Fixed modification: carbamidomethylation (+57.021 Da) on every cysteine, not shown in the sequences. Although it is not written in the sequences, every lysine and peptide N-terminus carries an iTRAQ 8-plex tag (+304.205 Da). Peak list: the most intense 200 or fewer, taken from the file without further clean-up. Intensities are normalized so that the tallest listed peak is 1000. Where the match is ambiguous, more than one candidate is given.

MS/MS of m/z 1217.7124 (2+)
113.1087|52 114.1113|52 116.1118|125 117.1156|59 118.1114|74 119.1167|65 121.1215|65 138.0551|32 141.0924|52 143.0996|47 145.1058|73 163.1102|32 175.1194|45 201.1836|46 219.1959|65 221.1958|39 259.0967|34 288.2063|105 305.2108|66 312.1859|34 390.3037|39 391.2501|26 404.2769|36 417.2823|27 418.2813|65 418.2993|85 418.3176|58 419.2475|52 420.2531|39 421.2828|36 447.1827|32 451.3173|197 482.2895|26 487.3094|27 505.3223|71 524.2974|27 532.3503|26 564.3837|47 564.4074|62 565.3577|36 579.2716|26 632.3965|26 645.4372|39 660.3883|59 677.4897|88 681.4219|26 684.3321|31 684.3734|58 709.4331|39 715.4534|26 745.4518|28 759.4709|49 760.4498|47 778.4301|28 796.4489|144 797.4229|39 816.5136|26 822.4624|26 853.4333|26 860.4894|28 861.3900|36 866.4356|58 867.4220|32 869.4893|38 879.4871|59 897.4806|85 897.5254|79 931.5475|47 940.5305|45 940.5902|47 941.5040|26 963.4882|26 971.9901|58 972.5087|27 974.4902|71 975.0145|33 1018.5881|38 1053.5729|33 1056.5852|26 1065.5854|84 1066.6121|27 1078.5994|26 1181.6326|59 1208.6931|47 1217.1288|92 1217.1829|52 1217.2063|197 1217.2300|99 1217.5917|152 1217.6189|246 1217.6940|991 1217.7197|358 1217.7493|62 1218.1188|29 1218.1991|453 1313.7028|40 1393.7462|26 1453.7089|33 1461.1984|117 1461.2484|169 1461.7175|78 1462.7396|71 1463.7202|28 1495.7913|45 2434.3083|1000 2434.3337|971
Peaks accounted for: y1+ at 451.32 | y2+ at 564.41 | y3+ at 677.49 | b1+ at 418.30 | b2+ at 505.32 | b5+ at 796.45 | b6+ at 897.48 | b8+ at 1065.59 | b10+ at 1313.70 | y11-H2O++ at 760.45 | b2-H2O+ at 487.31 | b5-H2O+ at 778.43 | b6-H2O+ at 879.49 | a1+ at 390.30 | precursor-H2O++ at 1208.69 | precursor++ at 1217.69 | tag ion at 305.21 | reporter ion at 113.11 | reporter ion at 114.11 | reporter ion at 116.11 | reporter ion at 117.12 | reporter ion at 118.11 | reporter ion at 119.12 | reporter ion at 121.12
Interpretation: ISGFSTPAFTSEEVLLK
Estimated probability: 99%
Theoretical neutral mass: 2433.3617 Da | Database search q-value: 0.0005 | Measured neutral mass: 2433.410 Da | Residues the ladder does not order: G3-S5, P7-A8, F9-T10, S11-V14

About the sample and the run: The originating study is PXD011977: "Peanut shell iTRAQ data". The biological material was derived from Arachis hypogaea. Recorded for this sample: run type: fraction series; material: shell; extract: high-pH reversed-phase peptide fraction; itraq channels: mixed treatment conditions. The peptides result from digestion with trypsin. Which instrument? TripleTOF 5600.